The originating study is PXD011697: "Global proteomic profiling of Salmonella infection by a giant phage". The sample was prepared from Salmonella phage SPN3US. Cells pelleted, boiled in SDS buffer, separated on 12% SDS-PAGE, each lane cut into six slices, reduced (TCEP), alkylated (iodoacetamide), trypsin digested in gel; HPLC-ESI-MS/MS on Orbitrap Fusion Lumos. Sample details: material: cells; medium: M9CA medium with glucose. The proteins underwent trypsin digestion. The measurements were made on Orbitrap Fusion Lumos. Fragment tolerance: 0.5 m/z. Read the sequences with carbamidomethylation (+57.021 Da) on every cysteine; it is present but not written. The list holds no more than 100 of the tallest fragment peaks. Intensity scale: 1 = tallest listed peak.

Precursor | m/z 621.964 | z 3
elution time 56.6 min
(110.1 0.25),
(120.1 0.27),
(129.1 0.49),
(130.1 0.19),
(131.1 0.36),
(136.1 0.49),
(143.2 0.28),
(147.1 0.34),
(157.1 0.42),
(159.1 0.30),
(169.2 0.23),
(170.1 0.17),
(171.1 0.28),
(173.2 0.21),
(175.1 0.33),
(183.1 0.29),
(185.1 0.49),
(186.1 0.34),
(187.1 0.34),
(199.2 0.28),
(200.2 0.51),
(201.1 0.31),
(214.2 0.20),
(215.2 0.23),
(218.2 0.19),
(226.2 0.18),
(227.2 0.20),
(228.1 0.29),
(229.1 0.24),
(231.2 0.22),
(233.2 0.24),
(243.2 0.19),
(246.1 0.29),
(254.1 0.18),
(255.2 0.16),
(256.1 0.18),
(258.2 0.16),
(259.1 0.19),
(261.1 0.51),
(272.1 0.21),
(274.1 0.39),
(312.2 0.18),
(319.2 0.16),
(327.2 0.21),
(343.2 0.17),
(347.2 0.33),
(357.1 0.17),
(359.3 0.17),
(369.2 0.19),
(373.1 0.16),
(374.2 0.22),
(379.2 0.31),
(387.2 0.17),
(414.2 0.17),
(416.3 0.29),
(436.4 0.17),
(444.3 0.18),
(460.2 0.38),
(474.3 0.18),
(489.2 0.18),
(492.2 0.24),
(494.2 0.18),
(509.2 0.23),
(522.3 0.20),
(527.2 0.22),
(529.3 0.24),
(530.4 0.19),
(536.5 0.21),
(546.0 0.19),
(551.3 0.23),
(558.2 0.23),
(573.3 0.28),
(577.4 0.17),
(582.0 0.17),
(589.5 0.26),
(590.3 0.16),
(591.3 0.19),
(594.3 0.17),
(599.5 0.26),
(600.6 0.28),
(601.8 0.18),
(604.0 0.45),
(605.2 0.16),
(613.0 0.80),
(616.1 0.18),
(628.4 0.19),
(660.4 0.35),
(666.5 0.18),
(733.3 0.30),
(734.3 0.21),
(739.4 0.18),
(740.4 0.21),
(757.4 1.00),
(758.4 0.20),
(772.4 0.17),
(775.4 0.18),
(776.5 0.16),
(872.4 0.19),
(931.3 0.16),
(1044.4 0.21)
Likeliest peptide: SADASLADM[Oxidation]NDPSLITAR
Posterior probability: 0.99
Modifications: oxidation on M9
Calculated monoisotopic mass: 1862.8680 Da
Measured neutral mass: 1862.870 Da
Stretches of unproven order: S1-A2, A4-N10
Identified fragments: y7 = 757.4; y1-H2O = 157.1; b3 = 274.1; y4 = 460.2; a2 = 131.1; y6 = 660.4; y3 = 347.2; y1 = 175.1; y7^2 = 379.2; b2 = 159.1; y2 = 246.1; y2-H2O = 228.1; y5 = 573.3; b6-H2O = 527.2; y7-NH3 = 740.4; y7 isotope = 758.4; y8 = 872.4; y7-H2O = 739.4